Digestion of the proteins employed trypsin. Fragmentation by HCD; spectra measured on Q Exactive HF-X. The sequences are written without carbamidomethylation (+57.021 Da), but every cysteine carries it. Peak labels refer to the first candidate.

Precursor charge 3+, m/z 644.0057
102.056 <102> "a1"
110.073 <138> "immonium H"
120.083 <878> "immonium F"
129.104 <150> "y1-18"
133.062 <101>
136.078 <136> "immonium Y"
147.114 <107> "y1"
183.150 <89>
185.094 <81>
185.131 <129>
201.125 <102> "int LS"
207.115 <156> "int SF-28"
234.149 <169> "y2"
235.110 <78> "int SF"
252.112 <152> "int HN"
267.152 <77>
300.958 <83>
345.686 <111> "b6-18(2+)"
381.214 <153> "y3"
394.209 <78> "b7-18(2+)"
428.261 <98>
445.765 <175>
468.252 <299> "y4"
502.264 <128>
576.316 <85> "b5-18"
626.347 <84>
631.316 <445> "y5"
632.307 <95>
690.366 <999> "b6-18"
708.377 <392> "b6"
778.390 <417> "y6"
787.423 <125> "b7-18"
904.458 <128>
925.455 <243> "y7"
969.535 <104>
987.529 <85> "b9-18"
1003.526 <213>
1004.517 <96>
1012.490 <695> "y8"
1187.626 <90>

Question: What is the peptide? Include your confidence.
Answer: ETLLHNPLSFFYSFSK 99%